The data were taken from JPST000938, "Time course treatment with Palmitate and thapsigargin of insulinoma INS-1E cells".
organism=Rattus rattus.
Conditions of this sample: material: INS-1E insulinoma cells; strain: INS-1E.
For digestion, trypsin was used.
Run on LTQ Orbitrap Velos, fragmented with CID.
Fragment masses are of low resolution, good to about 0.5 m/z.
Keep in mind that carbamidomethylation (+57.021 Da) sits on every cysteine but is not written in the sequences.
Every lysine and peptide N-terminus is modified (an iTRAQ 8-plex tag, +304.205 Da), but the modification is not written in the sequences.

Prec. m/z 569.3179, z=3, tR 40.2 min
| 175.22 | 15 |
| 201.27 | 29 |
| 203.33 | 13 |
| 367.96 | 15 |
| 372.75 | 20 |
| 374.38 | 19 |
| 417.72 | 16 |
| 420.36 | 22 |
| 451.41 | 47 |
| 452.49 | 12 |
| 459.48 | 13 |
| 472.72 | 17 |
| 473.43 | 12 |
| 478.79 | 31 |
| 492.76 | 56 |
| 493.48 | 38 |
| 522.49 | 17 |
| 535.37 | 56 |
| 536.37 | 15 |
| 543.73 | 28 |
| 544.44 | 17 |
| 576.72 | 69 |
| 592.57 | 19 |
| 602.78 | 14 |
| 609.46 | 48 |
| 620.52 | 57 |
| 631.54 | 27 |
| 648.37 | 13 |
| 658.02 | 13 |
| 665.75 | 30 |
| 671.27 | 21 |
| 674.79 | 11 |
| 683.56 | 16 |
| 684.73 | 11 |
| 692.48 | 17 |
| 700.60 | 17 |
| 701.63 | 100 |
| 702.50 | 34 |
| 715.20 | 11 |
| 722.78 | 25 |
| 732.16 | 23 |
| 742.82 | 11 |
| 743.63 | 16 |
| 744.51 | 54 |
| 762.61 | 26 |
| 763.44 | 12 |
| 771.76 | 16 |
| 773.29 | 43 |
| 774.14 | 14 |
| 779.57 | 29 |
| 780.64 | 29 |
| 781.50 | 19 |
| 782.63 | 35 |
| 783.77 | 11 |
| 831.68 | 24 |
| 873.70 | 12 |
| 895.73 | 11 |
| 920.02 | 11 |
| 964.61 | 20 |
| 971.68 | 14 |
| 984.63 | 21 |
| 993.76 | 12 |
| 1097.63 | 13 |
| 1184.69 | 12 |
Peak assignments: y1 451.41, y2 522.49, y3 609.46, y5 873.70, y10++ 658.02, b3 620.52, b5 762.61, b6++ 417.72, b7 984.63, b7++ 492.76, b8 1097.63, b9 1184.69, a3 or y3-NH3 592.57, y1 isotope 452.49, b5 isotope 763.44
Top candidate: SVEAAAELSAK with a sodium ion in place of a proton (+21.982 Da); the site is not settled
P(correct): 90%
Observed mass: 1704.932 Da